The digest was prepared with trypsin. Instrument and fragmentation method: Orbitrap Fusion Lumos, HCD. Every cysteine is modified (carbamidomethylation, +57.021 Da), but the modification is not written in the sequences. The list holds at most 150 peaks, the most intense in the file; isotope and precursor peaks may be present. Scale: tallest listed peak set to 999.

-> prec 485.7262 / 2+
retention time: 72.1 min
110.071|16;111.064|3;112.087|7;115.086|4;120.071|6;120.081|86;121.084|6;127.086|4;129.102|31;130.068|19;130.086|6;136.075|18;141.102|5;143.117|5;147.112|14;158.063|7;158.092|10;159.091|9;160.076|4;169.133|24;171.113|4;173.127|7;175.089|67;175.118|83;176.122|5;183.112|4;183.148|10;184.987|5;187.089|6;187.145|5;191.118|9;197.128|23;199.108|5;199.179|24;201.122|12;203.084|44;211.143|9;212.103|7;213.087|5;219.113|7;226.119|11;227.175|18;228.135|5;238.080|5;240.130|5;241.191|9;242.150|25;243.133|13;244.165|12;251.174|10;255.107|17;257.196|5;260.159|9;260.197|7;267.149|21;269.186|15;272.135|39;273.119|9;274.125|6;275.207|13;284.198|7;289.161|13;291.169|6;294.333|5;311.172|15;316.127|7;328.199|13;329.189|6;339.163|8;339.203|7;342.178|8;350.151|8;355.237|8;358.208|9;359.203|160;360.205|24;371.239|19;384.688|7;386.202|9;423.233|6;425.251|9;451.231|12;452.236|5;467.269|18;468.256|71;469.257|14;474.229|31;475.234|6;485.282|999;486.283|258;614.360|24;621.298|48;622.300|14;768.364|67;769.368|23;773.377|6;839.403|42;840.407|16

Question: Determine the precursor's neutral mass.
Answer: Evaluating 2 × (m/z − 1.00728) gives 969.438 Da.

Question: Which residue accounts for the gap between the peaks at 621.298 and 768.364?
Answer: gap=147.066; residue=phenylalanine (F); residue mass=147.068

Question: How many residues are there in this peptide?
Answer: Length: 8 residues.

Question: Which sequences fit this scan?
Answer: MAFFDPSR
Certainty: near certain, 99%

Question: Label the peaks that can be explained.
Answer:
112.09	immonium R-NH3
120.08	immonium F
121.08	immonium F 13C
158.09	y1-NH3
175.09	a2
175.12	y1
176.12	y1 13C
191.12	internal-AF-CO
203.08	b2
213.09	internal-DP
219.11	internal-AF
342.18	y3-NH3
350.15	b3
359.20	y3
360.21	y3 13C
384.69	y6++
474.23	y4
475.23	y4 13C
621.30	y5
622.30	y5 13C
768.36	y6
769.37	y6 13C
839.40	y7
840.41	y7 13C

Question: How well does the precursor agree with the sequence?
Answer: m/z (calc) = 485.7262; error = 0.0 ppm.

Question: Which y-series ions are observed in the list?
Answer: y1, y3, y4, y5, y6 and y7.

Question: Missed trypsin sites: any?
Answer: Zero.